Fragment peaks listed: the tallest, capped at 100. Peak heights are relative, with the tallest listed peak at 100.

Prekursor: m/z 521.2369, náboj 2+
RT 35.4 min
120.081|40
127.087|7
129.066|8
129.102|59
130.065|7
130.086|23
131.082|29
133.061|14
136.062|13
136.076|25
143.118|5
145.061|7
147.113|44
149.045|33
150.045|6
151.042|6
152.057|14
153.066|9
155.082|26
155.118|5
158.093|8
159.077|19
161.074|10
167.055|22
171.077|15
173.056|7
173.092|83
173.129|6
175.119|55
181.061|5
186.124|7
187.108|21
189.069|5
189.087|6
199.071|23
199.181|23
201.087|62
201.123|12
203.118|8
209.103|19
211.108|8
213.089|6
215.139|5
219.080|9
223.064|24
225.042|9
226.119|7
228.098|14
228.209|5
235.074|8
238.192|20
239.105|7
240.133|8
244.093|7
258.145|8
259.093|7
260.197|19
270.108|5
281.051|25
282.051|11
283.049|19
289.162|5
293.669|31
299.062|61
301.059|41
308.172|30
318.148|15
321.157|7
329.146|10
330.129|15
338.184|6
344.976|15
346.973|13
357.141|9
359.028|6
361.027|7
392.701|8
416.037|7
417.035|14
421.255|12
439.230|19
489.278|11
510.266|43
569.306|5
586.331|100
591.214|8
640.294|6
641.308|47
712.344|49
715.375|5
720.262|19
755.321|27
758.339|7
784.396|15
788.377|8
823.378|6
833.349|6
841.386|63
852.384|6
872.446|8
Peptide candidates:
1. AEEAMATYR: 0.99
Modifications: none | Molecular formula: C43H68N12O16S | Error: -0.4 ppm | Intensity explained: 27% | Cleavages seen: 7 of 8 | Protein match: Rho GTPase-activating protein 45 (ARHGAP45, Q92619) | Organism: Homo sapiens | Measured neutral mass: 1040.459 Da | Order not shown by the fragments: A1-E2
Peak labels: imm Y at 136.076 | y1-17 at 158.093 | a2 at 173.092 | y1 at 175.119 | b2 at 201.087 | y5^2 at 321.157 | b3 at 330.129 | y2 at 338.184 | y3 at 439.230 | y4 at 510.266 | y5 at 641.308 | y6 at 712.344 | y7-18 at 823.378 | y7 at 841.386

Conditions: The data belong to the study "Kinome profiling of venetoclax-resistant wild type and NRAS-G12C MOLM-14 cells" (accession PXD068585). Taxonomy: Homo sapiens. Conditions of this sample: strain: MOLM-14; material: cells; genotype: NRAS G12C; extract: multiplexed kinase inhibitor bead enrichment. Digestion of the proteins employed trypsin. Fragmentation by HCD; spectra measured on Q Exactive HF.